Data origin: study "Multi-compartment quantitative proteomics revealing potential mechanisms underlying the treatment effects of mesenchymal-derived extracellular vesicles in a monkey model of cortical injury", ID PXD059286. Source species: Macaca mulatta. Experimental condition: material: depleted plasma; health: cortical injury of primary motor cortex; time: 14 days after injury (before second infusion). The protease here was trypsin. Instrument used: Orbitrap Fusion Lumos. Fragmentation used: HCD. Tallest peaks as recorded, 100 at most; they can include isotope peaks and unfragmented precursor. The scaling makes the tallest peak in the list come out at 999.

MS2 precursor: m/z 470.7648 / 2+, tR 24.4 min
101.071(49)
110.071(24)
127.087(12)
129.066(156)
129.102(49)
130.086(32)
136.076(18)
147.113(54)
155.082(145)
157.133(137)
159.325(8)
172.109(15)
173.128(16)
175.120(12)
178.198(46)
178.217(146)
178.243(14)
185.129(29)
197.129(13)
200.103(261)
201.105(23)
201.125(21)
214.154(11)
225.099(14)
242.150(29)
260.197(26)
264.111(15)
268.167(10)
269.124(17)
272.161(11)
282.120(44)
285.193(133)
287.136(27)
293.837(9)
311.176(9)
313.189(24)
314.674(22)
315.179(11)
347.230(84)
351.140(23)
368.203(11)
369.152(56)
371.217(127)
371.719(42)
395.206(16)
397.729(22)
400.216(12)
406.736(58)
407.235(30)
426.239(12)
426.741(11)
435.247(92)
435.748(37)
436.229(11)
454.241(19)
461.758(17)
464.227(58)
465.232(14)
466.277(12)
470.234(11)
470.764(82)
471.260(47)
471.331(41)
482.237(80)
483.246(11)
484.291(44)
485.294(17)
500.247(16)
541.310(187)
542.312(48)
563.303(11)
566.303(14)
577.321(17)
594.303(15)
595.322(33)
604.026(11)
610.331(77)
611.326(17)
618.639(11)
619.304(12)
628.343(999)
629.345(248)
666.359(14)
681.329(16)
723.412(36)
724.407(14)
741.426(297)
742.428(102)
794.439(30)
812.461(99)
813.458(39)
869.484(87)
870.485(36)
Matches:
1) AGAISGHSLK	99%
Modifications: none
Chemical formula: C40H69N13O13
Calculated monoisotopic mass: 939.5138 Da
Precursor mass error: +1.3 ppm
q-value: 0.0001
Residues the ladder does not order: none
Assigned peaks:
a2: 101.071
imm H: 110.071
b2: 129.066
y1-H2O: 129.102
y1-NH3: 130.086
y1: 147.113
internal-AI-CO: 157.133
a3: 172.109
internal-IS-CO: 173.128
internal-AI: 185.129
b3: 200.103
b3+i: 201.105
internal-IS: 201.125
internal-HS: 225.099
internal-GAI: 242.150
y2: 260.197
internal-SGH-H2O: 264.111
internal-AIS: 272.161
internal-SGH: 282.120
a4: 285.193
b4: 313.189
y6(2+): 314.674
y3: 347.230
internal-SGHS: 369.152
y7(2+): 371.217
y7(2+)+i: 371.719
internal-ISGH: 395.206
y8-H2O(2+): 397.729
b5: 400.216
y8(2+): 406.736
y8(2+)+i: 407.235
y9-H2O(2+): 426.239
y9-H2O(2+)+i: 426.741
y9(2+): 435.247
y9(2+)+i: 435.748
precursor-H2O(2+): 461.758
y4-H2O: 466.277
precursor(2+): 470.764
y4: 484.291
y4+i: 485.294
y5: 541.310
y5+i: 542.312
a7: 566.303
b7: 594.303
y6-H2O: 610.331
y6: 628.343
y6+i: 629.345
b8: 681.329
y7-H2O: 723.412
y7: 741.426
y7+i: 742.428
y8: 812.461
y8+i: 813.458
y9: 869.484
y9+i: 870.485